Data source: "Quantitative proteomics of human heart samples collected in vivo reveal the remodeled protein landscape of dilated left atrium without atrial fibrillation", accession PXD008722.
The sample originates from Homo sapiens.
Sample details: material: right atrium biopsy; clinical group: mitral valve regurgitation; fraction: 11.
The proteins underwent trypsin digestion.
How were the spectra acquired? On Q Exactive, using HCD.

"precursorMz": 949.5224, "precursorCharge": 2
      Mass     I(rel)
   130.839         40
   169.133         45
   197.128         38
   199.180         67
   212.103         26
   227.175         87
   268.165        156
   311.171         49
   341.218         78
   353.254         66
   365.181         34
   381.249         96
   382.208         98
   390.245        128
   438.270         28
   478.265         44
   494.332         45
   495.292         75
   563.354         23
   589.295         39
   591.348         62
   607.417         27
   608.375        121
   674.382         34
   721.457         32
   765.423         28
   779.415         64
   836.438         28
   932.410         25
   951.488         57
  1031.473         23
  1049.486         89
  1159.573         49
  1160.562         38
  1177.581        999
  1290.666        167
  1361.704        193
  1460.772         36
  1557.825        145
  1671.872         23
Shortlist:
1. ILNPVAIPEGQ[+0.9840]FIDSRK	highly likely
Formula: C86H140N22O26
Monoisotopic mass: 1897.0309 Da
Explained intensity: 85%
Organism: Homo sapiens
Neutral mass: 1897.030 Da
Annotation:
169.133: PV-CO internal
197.128: PV internal
199.180: a2
212.103: NP internal
227.175: b2
268.165: PVA internal
311.171: NPV internal
341.218: b3
381.249: PVAI internal
382.208: NPVA internal
390.245: y3
438.270: b4
589.295: y10++
591.348: b6-NH3
608.375: b6
721.457: b7
765.423: y6
779.415: y14++
836.438: y15++
951.488: y8
1159.573: y10-H2O
1160.562: y10-NH3
1177.581: y10
1290.666: y11
1361.704: y12
1460.772: y13
1557.825: y14
1671.872: y15